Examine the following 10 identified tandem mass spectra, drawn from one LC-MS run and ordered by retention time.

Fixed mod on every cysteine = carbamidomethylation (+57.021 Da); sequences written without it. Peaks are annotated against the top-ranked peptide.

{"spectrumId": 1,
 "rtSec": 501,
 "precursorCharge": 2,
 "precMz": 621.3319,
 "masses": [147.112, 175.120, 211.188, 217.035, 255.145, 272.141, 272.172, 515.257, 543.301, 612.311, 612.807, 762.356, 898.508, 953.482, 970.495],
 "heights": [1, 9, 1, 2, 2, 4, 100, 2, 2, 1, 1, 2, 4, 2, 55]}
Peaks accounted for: y1 +R (175.120); y2 +P (272.172); y4 +RD (543.301); b9 (970.495); y2-NH3 (255.145); b9-NH3 (953.482); internal DKDR (515.257)
Candidate peptides:
1. AAVVDKDRDPR [fairly confident, 90%]
Modifications: none
Source protein: 3-hydroxyisobutyryl-CoA hydrolase (FRAAL2805, Q0RM03)
Location: 363-373
Neutral mass: 1240.649 Da

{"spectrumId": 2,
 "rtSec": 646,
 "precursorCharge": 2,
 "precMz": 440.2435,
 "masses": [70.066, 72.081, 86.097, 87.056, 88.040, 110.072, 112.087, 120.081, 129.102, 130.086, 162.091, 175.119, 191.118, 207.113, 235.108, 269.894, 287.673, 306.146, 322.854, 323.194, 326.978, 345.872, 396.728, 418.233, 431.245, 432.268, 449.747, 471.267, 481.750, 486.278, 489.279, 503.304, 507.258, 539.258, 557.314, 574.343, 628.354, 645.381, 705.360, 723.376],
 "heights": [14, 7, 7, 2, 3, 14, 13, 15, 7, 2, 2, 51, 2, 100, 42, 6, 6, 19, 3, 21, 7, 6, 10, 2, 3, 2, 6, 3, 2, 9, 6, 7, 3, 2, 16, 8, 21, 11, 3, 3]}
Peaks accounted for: y1 +R (175.119); y3 +TR (432.268); y4 +A (503.304); y5 +A (574.343); y5++ (287.673); y6 +A (645.381); y6++ (323.194); y7++ +F (396.728); b2 +SF (235.108); b3 +A (306.146); y4-NH3 (486.278); y5-NH3 (557.314); y6-NH3 (628.354); a2 (207.113); R-NH3 immonium (112.087); F immonium (120.081)
Candidate peptides:
1. SFAAATRR [confident, 99%]
Modifications: none
Source protein: Neutral metalloproteinase (FRAAL4610, Q0RGY3)
Location: 336-343
Neutral mass: 878.472 Da

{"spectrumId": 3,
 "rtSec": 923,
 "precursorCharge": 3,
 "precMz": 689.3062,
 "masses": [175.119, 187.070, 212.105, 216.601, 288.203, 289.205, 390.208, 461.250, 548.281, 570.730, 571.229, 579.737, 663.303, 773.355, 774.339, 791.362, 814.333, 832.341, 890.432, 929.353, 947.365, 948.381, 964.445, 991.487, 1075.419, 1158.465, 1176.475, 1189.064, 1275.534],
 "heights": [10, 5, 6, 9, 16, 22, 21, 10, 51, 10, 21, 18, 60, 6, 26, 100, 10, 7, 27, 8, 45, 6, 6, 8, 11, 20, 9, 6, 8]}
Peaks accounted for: y4 (390.208); y5 +A (461.250); y6 +S (548.281); y7 +D (663.303); y8 +Q (791.362); y9 +V (890.432); y10 +T (991.487); b8 (832.341); b9 +D (947.365); b10 +Q (1075.419); b11 +T (1176.475); b12 +V (1275.534); y8-H2O (773.355); y8-NH3 (774.339); b8-H2O (814.333); b9-H2O (929.353); b11-H2O (1158.465); b11-H2O++ (579.737); internal AD (187.070)
Candidate peptides:
1. ETGDRDSADQTVQDSAGARS [fairly confident, 90%]
Modifications: none
Source protein: Lipopolysaccharide assembly protein A domain-containing protein (FRAAL6572, Q0RBJ0)
Location: 267-286
Neutral mass: 2064.897 Da

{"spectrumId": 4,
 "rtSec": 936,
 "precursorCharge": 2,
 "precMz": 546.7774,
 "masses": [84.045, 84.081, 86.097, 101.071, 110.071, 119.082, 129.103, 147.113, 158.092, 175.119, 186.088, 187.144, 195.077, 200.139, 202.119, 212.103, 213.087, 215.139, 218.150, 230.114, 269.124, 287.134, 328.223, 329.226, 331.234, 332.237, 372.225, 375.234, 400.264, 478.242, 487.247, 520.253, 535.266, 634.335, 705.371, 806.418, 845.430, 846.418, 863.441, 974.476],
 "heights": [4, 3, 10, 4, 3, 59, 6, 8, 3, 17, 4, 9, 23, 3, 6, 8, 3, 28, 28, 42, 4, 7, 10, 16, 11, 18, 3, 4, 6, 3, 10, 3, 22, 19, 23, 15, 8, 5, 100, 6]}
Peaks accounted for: y1 +R (175.119); y3 +TV (375.234); y4 +C (535.266); y5 +V (634.335); y6 +A (705.371); y7 +T (806.418); y8 +G (863.441); b2 +TQ (230.114); b3 +G (287.134); y1-NH3 (158.092); y8-H2O (845.430); y8-NH3 (846.418); y9-NH3 (974.476); y9-H2O++ (487.247); b2-H2O (212.103); b2-NH3 (213.087); b3-H2O (269.124); a2 (202.119); internal QG (186.088); Q-NH3 immonium (84.045); Q immonium (101.071)
Candidate peptides:
1. TQGTAVCTVR [confident, 99%]
Modifications: only the fixed ones
Source protein: Uncharacterized protein (FRAAL1218, Q0RRE0)
Location: 460-469
Neutral mass: 1091.540 Da

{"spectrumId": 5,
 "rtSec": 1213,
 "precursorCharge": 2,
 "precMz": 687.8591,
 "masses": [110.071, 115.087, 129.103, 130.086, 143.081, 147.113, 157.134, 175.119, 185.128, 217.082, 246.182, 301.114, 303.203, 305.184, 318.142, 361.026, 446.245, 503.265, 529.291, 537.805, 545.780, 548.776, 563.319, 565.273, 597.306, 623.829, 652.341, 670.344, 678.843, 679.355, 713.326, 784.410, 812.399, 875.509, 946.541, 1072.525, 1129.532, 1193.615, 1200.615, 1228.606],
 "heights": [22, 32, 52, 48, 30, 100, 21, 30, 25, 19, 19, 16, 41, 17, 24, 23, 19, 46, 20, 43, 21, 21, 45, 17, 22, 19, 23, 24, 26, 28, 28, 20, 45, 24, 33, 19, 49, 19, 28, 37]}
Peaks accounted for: y1 +K (147.113); y2 +V (246.182); y3 +G (303.203); y5 +PY (563.319); y8 +GRV (875.509); y9 +A (946.541); y10++ +Q (537.805); y12++ +GD (623.829); y13++ +G (652.341); b4 (301.114); b8 (713.326); b9 +V (812.399); b11 +PY (1072.525); b12 +G (1129.532); b12++ (565.273); b13 +V (1228.606); y1-H2O (129.103); y1-NH3 (130.086); y10-NH3++ (529.291); a9 (784.410); a13 (1200.615); internal PYG (318.142)
Candidate peptides:
1. AGGDQAGRVPYGVK [confident, 99%]
Modifications: none
Source protein: Dihydroorotate dehydrogenase A (Dihydroorotate oxidase A) (DHOdehase A) (DHODase A) (DHOD A) (FRAAL1902, Q0RPH9)
Location: 162-175
Neutral mass: 1373.704 Da

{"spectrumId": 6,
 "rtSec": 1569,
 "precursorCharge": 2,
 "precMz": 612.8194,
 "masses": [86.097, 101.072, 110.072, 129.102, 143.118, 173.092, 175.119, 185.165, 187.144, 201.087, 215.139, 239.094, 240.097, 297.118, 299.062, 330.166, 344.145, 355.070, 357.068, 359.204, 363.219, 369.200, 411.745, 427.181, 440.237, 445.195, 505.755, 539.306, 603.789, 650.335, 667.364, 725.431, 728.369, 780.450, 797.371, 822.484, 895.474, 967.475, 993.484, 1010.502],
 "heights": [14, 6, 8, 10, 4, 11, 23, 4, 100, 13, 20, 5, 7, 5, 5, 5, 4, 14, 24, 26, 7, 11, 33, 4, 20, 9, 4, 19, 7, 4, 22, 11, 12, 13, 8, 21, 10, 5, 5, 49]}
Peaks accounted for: y1 +R (175.119); y3 +GH (369.200); y4 +A (440.237); y5 +V (539.306); y6 +Q (667.364); y7 +L (780.450); y8 +D (895.474); y9 +D (1010.502); y9++ (505.755); b2 +TI (215.139); b3 +D (330.166); b4 +D (445.195); y6-NH3 (650.335); y9-NH3 (993.484); b4-H2O (427.181); a2 (187.144); internal IDD (344.145); L/I immonium (86.097); Q immonium (101.072); H immonium (110.072)
Candidate peptides:
1. TIDDLQVAGHR [confident, 99%]
Modifications: none
Source protein: Phosphoglycerate kinase (pgk, Q0RH06)
Location: 3-13
Neutral mass: 1223.624 Da

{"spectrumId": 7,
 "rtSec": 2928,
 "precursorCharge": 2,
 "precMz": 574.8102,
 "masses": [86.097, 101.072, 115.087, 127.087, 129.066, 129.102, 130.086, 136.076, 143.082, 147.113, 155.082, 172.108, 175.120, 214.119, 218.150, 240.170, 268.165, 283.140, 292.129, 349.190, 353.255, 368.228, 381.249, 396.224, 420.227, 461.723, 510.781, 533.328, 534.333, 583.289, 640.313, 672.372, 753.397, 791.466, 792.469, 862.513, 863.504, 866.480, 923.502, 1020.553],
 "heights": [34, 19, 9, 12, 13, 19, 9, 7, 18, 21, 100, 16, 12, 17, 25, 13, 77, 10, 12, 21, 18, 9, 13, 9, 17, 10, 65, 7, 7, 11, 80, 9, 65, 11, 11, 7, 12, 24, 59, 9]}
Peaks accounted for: y1 +K (147.113); y2 +A (218.150); y3 +M (349.190); y4 +A (420.227); y5 +Y (583.289); y6 +G (640.313); y7 +L (753.397); y8 +L (866.480); y9 +G (923.502); y10 +P (1020.553); y10++ (510.781); b2 +GA (129.066); b4 +PG (283.140); b5 +L (396.224); y1-H2O (129.102); y1-NH3 (130.086); a2 (101.072); a5 (368.228); internal PG-CO (127.087); internal PG (155.082); internal PGL (268.165); internal GYA (292.129); internal PGLL (381.249); L/I immonium (86.097); Y immonium (136.076)
Candidate peptides:
1. GAPGLLGYAMAK [confident, 99%]
Modifications: none
Source protein: Short-chain dehydrogenase, SDR family (FRAAL0321, Q0RTV1)
Location: 158-169
Neutral mass: 1147.606 Da

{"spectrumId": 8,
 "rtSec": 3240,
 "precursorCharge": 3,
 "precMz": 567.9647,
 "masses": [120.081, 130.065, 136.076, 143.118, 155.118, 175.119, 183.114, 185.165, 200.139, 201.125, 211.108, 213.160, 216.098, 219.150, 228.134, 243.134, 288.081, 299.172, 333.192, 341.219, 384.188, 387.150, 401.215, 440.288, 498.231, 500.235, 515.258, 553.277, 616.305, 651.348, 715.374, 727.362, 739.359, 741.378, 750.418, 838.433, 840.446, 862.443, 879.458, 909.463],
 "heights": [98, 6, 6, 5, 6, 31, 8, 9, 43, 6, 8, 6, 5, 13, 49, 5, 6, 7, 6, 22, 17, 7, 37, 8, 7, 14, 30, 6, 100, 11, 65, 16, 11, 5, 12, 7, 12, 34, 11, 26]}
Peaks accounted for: y1 +R (175.119); y3 +PE (401.215); y4 +N (515.258); y5 +T (616.305); y6 +V (715.374); y7 +F (862.443); b2 +VQ (228.134); b3 +L (341.219); b4 +V (440.288); b7 +GDD (727.362); b8 +L (840.446); y3-NH3 (384.188); y4-NH3 (498.231); b2-NH3 (211.108); a2 (200.139); internal VT-H2O (183.114); internal LV-CO (185.165); internal VT (201.125); internal LV (213.160); internal TN (216.098); internal GDD (288.081); internal VGDD (387.150); F immonium (120.081)
Candidate peptides:
1. VQLVGDDLFVTNPER [confident, 99%]
Modifications: none
Source protein: Enolase (eno, Q0RCG8)
Location: 304-318
Neutral mass: 1700.872 Da
Probably co-isolated: NIAVWGYWK/2 at m/z 568.80, with b3 (299.172); y2 (333.192); y4 (553.277); y5 (739.359); y7 (909.463)

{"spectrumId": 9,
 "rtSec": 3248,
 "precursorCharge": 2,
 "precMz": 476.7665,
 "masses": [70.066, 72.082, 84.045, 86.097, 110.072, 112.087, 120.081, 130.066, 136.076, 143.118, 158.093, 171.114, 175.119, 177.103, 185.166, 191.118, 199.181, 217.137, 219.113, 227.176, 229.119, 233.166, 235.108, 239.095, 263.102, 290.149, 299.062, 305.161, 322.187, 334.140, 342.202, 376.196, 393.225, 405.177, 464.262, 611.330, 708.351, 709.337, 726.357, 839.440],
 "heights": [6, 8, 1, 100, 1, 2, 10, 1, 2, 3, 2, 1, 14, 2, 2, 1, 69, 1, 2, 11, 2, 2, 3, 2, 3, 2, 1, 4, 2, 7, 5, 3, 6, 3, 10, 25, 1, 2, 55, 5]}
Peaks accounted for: y1 +R (175.119); y2 +F (322.187); y3 +A (393.225); y4 +A (464.262); y5 +F (611.330); y6 +D (726.357); y7 +I (839.440); b2 +LI (227.176); b3 +D (342.202); y1-NH3 (158.093); y2-NH3 (305.161); y3-NH3 (376.196); y6-H2O (708.351); y6-NH3 (709.337); a2 (199.181); internal FA-CO (191.118); internal FA (219.113); internal ID (229.119); internal DF-CO (235.108); internal DF (263.102); internal FAA (290.149); internal DFA (334.140); internal DFAA (405.177); L/I immonium (86.097); R-NH3 immonium (112.087); F immonium (120.081)
Candidate peptides:
1. LIDFAAFR [confident, 99%]
Modifications: none
Source protein: Serine hydroxymethyltransferase (glyA, Q0RDA3)
Location: 186-193
Neutral mass: 951.518 Da

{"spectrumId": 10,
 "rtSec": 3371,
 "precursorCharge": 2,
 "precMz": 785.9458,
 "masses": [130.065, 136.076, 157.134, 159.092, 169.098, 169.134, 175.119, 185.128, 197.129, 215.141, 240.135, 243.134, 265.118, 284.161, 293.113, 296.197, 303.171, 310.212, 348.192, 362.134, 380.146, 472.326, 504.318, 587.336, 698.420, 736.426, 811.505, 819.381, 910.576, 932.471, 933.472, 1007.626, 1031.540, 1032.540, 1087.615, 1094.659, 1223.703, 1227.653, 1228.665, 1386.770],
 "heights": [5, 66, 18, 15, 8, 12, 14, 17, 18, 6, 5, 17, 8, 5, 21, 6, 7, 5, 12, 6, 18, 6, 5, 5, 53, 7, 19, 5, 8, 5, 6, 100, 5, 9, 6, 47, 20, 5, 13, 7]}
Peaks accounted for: y1 +R (175.119); y4 +LIA (472.326); y6 +PE (698.420); y7 +L (811.505); y8 +V (910.576); y9 +P (1007.626); y9++ (504.318); y10 +S (1094.659); y11 +E (1223.703); y12 +Y (1386.770); b2 +AL (185.128); b3 +Y (348.192); a2 (157.134); internal PV-CO (169.134); internal PV (197.129); internal EL-CO (215.141); internal EL (243.134); internal YE-CO (265.118); internal SPV (284.161); internal YE (293.113); internal PVL (310.212); internal YES-H2O (362.134); internal YES (380.146); Y immonium (136.076)
Candidate peptides:
1. ALYESPVLPELIAR [confident, 99%]
Modifications: none
Source protein: Inosine-5'-monophosphate dehydrogenase (FRAAL1140, Q0RRL4)
Location: 113-126
Neutral mass: 1569.877 Da

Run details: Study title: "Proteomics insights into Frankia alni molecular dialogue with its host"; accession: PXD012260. Species of origin: Frankia alni ACN14a. Experimental condition: strain: ACN14a. Digestion was done with trypsin. MS used: Q Exactive.